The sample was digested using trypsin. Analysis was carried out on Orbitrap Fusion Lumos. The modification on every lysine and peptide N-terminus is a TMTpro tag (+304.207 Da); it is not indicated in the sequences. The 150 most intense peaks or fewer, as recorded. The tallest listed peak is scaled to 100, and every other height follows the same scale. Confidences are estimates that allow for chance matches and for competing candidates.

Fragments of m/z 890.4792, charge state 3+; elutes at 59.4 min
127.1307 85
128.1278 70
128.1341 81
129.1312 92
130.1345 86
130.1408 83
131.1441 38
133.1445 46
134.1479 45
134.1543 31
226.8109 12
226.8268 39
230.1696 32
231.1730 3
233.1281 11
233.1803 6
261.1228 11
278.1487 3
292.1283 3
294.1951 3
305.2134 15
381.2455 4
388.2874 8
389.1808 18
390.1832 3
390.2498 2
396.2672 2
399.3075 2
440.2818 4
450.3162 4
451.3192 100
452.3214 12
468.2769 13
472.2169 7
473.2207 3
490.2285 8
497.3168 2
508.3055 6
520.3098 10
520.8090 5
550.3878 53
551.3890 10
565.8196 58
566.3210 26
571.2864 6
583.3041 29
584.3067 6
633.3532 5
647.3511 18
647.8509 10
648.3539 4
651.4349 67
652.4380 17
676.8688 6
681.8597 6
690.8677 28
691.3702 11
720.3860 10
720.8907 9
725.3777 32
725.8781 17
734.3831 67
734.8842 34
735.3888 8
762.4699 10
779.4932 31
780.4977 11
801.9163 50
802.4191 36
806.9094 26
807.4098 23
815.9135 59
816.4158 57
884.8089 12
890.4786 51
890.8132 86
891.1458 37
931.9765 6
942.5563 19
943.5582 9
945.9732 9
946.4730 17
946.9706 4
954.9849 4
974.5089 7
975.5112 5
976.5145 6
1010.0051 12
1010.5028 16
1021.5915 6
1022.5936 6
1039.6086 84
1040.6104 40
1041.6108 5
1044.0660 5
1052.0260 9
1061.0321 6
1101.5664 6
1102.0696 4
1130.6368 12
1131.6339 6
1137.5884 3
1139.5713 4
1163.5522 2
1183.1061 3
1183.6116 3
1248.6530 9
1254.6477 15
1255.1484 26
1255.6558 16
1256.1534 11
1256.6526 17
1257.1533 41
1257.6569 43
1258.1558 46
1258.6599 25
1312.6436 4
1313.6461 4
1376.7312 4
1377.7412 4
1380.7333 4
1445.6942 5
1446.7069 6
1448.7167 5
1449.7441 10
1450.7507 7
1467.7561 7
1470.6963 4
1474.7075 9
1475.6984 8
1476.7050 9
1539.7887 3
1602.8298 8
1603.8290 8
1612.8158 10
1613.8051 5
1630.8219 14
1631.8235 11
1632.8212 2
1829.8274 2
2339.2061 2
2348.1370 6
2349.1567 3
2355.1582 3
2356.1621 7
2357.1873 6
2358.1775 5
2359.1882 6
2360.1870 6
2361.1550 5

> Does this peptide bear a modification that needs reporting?
No, none to report.

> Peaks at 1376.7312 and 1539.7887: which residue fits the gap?
With a residue mass of 163.0633, tyrosine (Y) matches the gap of 163.0575.

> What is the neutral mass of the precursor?
Take the m/z, subtract 1.00728, multiply what remains by 3, and you get 2668.416 Da.

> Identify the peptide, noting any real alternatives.
YDKDYSSYPYQTVK - very strong

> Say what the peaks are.
451.3192	y1
550.3878	y2
651.4349	y3
779.4932	y4
390.2498	y4++
942.5563	y5
1039.6086	y6
520.3098	y6++
1376.7312	y9
1539.7887	y10
1044.0660	y12++
468.2769	b1
583.3041	b2
508.3055	b3++
1130.6368	b4
565.8196	b4++
647.3511	b5++
1380.7333	b6
690.8677	b6++
1467.7561	b7
734.3831	b7++
1630.8219	b8
815.9135	b8++
945.9732	b10++
1010.0051	b11++
762.4699	y4-NH3
381.2455	y4-H2O++
1021.5915	y6-H2O
681.8597	b6-H2O++
1449.7441	b7-H2O
725.3777	b7-H2O++
1612.8158	b8-H2O
806.9094	b8-H2O++
440.2818	a1
1602.8298	a8
884.8089	parent-NH3+++
890.4786	parent+++
233.1281	internal YP-CO
261.1228	internal YP
292.1283	internal YQ
389.1808	internal PYQ
490.2285	internal PYQT
305.2134	intact tag
127.1307	reporter ion
128.1278	reporter ion
128.1341	reporter ion
129.1312	reporter ion
130.1345	reporter ion
130.1408	reporter ion
131.1441	reporter ion
133.1445	reporter ion
134.1479	reporter ion
134.1543	reporter ion
390.1832	internal PYQ isotope
452.3214	y1 isotope
520.8090	y6++ isotope
551.3890	y2 isotope
566.3210	b4++ isotope
584.3067	b2 isotope
647.8509	b5++ isotope
648.3539	b5++ 2nd isotope
652.4380	y3 isotope
691.3702	b6++ isotope
725.8781	b7-H2O++ isotope
734.8842	b7++ isotope
735.3888	b7++ 2nd isotope
780.4977	y4 isotope
807.4098	b8-H2O++ isotope
816.4158	b8++ isotope
890.8132	parent+++ isotope
891.1458	parent+++ 2nd isotope
943.5582	y5 isotope
946.4730	b10++ isotope
946.9706	b10++ 2nd isotope
1010.5028	b11++ isotope
1022.5936	y6-H2O isotope
1040.6104	y6 isotope
1041.6108	y6 2nd isotope
1131.6339	b4 isotope
1377.7412	y9 isotope
1450.7507	b7-H2O isotope
1603.8290	a8 isotope
1631.8235	b8 isotope
1632.8212	b8 2nd isotope

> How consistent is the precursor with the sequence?
That is an error of -1.8 ppm, since the calculated m/z is 890.4808.